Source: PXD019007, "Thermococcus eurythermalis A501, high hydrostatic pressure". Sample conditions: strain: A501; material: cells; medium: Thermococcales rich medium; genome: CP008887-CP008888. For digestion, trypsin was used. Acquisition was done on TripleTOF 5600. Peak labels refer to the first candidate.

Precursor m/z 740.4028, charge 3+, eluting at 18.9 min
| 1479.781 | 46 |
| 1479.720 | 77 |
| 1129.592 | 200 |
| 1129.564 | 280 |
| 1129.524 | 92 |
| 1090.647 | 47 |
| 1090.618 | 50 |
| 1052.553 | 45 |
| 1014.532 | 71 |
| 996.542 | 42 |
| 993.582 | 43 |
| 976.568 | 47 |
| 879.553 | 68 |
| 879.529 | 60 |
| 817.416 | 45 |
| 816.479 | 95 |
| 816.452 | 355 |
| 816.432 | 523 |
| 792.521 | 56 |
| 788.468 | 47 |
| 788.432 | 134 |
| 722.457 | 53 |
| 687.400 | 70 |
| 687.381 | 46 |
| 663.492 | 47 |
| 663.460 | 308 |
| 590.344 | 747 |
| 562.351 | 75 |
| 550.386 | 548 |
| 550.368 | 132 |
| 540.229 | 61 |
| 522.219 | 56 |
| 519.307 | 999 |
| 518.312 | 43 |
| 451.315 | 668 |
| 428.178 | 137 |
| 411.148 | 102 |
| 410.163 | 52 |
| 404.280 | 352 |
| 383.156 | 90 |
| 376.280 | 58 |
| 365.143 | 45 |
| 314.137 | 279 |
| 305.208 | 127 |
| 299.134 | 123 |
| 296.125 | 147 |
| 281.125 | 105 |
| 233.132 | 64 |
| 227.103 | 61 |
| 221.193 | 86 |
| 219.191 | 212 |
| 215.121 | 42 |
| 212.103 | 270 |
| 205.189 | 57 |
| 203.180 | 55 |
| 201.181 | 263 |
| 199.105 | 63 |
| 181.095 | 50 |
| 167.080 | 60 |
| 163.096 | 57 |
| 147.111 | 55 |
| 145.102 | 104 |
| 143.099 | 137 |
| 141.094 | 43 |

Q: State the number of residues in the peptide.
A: The peptide has 15 residues.

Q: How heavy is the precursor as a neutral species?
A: 2218.187 Da = 3 × (m/z − 1.00728).

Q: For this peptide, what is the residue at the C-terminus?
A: Lysine, written K.

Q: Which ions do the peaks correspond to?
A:
- y1, 451.32
- y2, 550.39
- y3, 663.46
- y4, 792.52
- y5, 879.55
- y6, 993.58
- y7, 1090.65
- b1, 404.28
- b2, 519.31
- b3, 590.34
- b4, 687.40
- b5, 816.43
- b7, 1014.53
- b8, 1129.56
- y6-17, 976.57
- b7-18, 996.54
- a1, 376.28
- a3, 562.35
- int PN, 212.10
- int PE, 227.10
- int PNS-18, 281.13
- int PTD-18, 296.13
- int PNS, 299.13
- int PTD, 314.14
- int TDPN, 428.18
- int PEPTD, 540.23

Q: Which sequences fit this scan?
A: [+304.2054]-VDAPEPTDPNSEIVK[+304.2054] (0.99)

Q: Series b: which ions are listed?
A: b1, b2, b3, b4, b5, b7 and b8.